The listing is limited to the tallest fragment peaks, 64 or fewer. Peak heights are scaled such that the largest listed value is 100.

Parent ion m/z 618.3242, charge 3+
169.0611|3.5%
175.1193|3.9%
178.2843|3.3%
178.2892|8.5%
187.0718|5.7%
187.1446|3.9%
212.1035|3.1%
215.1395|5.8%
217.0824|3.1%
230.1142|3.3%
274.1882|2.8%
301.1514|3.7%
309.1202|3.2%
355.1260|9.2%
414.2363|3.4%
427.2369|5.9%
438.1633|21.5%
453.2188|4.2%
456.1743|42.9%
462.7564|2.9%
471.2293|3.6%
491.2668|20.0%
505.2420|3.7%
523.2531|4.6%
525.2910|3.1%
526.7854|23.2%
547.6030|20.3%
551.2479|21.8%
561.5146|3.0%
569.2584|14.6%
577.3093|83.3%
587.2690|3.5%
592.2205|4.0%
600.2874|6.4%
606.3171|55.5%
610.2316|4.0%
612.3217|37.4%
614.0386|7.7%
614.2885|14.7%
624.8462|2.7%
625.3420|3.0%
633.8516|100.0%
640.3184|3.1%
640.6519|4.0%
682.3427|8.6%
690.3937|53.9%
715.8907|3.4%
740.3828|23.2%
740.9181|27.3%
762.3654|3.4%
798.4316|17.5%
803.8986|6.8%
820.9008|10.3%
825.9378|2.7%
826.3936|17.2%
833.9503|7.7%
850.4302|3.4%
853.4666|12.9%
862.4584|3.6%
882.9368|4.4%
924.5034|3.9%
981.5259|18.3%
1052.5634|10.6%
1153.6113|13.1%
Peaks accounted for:
169.0611 → b2-H2O
175.1193 → y1
187.0718 → b2
187.1446 → internal-TL-CO
215.1395 → internal-TL
217.0824 → internal-DT
230.1142 → a3
274.1882 → y2
301.1514 → internal-TAGA
355.1260 → b4-H2O
427.2369 → y7 2+
456.1743 → b5-H2O
462.7564 → y8 2+
491.2668 → y9 2+
525.2910 → y4
526.7854 → y10 2+
569.2584 → b6-H2O
577.3093 → y11 2+
587.2690 → b6
612.3217 → y5
624.8462 → y12-H2O 2+
625.3420 → y12-NH3 2+
633.8516 → y12 2+
682.3427 → b7-H2O
690.3937 → y13 2+
740.3828 → y6
740.9181 → y14 2+
798.4316 → y15 2+
833.9503 → y16 2+
853.4666 → y7
862.4584 → y17 2+
924.5034 → y8
981.5259 → y9
1052.5634 → y10
1153.6113 → y11
Best hit: EGADTLITAGAIQSNHVR, firm, 99%
Modified residues: none | Chemical formula: C77H129N25O28 | Mass error: +3.7 ppm | Backbone bonds with an ion: 16 of 17 | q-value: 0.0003 | Protein: D-cysteine desulfhydrase (dcyD, Q8XBC7) | Protein positions: 65-82 | Species: Escherichia coli | Observed mass: 1851.951 Da | Stretches of unproven order: N15-H16

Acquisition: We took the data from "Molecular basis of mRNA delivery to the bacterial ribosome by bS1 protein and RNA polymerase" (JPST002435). In terms of species, the sample is from Escherichia coli. Experimental condition: fraction: peptide SEC fraction 10. Enzyme used for proteolysis: trypsin. Acquisition details: instrument Orbitrap Fusion Lumos, fragmentation HCD.